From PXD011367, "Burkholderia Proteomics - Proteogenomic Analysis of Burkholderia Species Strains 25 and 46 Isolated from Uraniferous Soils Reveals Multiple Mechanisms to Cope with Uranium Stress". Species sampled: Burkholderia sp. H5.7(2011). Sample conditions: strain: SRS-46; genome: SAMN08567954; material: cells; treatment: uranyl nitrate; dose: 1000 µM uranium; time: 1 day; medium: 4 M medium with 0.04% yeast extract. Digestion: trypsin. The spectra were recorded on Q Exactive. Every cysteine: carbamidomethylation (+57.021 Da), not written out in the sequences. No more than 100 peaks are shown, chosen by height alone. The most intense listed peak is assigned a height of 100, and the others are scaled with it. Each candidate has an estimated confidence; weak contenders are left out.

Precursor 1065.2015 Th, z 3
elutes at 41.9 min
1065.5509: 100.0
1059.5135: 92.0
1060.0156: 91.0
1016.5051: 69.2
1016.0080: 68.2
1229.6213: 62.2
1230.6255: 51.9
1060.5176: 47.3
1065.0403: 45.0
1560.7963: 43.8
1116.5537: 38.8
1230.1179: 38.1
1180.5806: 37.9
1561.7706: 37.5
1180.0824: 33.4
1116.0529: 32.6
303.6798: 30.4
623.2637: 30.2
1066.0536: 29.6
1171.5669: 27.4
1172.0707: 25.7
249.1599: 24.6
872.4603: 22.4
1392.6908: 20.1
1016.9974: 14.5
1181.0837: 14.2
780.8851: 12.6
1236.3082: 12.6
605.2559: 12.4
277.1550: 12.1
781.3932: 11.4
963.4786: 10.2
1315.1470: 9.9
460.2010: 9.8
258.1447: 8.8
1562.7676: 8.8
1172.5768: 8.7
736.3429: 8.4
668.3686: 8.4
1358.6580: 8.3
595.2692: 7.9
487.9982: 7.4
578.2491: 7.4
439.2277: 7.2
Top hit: IYSDSGIVQISPSATNPAYTQQGFKTTYR [strong]
Modified residues: none | Elemental formula: C142H217N37O47 | Share of listed intensity explained: 69% | Bond coverage: 13 of 28 | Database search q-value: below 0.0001 | Order not fixed by the main ion series: I1-Y2, S3-G6, P12-N16, P17-A18, T20-Q22, G23-F24, K25-T26, T27-R29
Matched peaks: y3 439.2277, y5 668.3686, y7 872.4603, y10 1229.6213, y11 1392.6908, y13++ 780.8851, y18++ 1016.0080, y19++ 1059.5135, y20++ 1116.0529, y21++ 1180.0824, b2 277.1550, b6 623.2637, b7 736.3429, b9 963.4786, y21-NH3++ 1171.5669, b6-H2O 605.2559, a2 249.1599, a6 595.2692, int(SGI) 258.1447, y13++ M+1 781.3932, y18++ M+1 1016.5051, y19++ M+1 1060.0156, y19++ M+2 1060.5176, y20++ M+1 1116.5537, y21-NH3++ M+1 1172.0707, y21-NH3++ M+2 1172.5768, y21++ M+1 1180.5806, y21++ M+2 1181.0837, y10 M+1 1230.6255